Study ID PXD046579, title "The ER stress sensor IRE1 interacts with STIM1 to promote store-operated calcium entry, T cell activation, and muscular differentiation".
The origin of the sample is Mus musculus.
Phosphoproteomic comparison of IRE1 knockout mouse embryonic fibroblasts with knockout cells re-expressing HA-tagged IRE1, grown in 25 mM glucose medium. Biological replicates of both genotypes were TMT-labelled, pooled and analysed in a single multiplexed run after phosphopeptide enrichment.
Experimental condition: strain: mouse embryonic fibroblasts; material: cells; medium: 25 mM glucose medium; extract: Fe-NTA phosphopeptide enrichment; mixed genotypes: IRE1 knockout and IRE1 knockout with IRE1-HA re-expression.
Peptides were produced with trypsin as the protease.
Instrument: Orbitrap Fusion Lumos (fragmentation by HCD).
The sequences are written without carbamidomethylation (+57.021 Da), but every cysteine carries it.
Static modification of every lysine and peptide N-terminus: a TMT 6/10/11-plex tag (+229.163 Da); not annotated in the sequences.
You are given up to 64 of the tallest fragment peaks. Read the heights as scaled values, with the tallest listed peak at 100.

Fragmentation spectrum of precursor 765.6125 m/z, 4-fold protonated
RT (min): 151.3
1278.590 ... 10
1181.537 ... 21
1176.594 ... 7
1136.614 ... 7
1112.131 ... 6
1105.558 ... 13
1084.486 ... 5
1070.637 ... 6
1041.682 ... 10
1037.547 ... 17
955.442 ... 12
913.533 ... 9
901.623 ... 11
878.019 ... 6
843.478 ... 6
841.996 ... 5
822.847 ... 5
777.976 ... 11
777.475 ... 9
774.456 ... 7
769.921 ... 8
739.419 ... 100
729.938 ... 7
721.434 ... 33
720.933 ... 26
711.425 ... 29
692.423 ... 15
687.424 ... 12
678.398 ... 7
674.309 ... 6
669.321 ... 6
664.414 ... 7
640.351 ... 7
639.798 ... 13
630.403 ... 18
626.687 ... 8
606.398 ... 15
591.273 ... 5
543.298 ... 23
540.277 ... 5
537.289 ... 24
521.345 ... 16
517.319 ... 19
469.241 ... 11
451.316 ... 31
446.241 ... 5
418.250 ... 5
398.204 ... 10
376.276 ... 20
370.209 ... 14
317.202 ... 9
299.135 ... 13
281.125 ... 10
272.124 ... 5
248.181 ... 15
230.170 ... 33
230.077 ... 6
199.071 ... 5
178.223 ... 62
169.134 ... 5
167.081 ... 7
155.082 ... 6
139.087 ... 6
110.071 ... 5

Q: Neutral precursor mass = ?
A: By the relation M = (m/z − 1.00728) × 4, M is 3058.421 Da.

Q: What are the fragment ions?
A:
cleaved tag 230.17
y5 537.29
y11 1181.54
b3 517.32
b4 630.40
b9 1105.56
y12^2 639.80
y9 955.44
b5 687.42
y12 1278.59
b6 774.46
b10 1176.59
b7-H2O 843.48
y13-H3PO4^2 674.31
Imm-H 110.07
y11^2 591.27
y10 1084.49
b2 418.25

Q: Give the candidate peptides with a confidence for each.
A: TSVLGSSEDAIEPVS(+79.97)PPEGMTEPGHAR - 99%